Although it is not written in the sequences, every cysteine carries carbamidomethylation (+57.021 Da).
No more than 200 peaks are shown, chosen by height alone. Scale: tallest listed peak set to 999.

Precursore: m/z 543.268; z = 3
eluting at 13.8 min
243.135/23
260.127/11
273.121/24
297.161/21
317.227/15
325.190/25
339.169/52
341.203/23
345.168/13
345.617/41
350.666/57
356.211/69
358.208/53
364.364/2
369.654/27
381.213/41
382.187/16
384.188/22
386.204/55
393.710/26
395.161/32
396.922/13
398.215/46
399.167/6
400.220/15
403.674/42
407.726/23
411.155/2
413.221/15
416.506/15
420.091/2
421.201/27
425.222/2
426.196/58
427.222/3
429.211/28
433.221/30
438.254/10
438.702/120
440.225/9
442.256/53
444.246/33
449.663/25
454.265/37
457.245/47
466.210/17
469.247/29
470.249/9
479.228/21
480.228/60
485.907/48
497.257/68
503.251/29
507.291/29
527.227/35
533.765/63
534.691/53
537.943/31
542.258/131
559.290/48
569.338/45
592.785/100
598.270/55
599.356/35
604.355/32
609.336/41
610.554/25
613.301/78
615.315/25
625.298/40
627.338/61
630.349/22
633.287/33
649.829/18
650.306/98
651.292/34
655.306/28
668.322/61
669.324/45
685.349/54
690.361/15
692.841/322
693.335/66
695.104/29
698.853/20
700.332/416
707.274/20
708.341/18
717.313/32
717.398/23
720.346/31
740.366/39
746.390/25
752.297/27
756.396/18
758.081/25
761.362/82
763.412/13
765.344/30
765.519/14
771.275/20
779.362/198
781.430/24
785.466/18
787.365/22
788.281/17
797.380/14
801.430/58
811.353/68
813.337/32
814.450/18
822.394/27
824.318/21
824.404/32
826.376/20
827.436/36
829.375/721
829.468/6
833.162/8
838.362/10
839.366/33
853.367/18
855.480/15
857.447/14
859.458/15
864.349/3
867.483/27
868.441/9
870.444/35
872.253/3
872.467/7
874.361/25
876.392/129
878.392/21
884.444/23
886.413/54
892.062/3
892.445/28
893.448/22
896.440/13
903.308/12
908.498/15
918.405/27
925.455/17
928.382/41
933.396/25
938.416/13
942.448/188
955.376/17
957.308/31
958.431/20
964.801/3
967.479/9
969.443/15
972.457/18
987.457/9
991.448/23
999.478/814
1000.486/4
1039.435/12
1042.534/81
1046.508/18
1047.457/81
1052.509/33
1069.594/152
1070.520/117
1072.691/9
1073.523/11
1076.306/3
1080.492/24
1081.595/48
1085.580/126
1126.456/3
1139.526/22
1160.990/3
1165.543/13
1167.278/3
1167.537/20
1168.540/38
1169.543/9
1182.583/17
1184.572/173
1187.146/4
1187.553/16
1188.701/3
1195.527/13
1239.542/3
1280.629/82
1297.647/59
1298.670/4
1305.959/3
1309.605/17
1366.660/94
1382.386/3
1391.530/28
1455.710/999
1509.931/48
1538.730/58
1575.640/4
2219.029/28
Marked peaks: 413.22: y3 +HEK; 613.30: y5 +AE; 700.33: y6 +S; 350.67: y6++; 829.38: y7 +E; 942.45: y8 +I; 999.48: y9 +G; 1070.52: y10 +A; 1184.57: y11 +N; 592.79: y11++; 1297.65: y12 +L; 692.84: y13++ +S; 1455.71: y14 +A; 485.91: y14+++; 444.25: b5; 811.35: y7-H2O; 1052.51: y10-H2O; 1167.54: y11-NH3; 1280.63: y12-NH3; 1366.66: y13-H2O; 1538.73: y15-H2O; 781.43: b9-H2O; 668.32: b14-NH3++; 243.14: IE internal; 260.13: TAS internal; 386.20: ASLN internal; 1000.49: y9 iso1
Best candidate: ATASLNAGIESAEHEK
Confidence: confident
Other candidates: -
PTMs: none | Chemical formula: C67H110N20O27 | Monoisotopic mass: 1626.7849 Da | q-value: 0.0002

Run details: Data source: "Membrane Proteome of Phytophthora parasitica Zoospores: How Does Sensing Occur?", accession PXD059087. The sample originates from Phytophthora nicotianae. Sample conditions: material: zoospore flagella membrane fraction; time: zoospore stage; medium: V8 liquid medium, then 2% water agar for 7 days, zoospores released in water; extract: membrane-enriched (Mem-PER), SDS-PAGE gel band in-gel tryptic digest. Digestion of the proteins employed trypsin. Analysis was carried out on timsTOF Pro.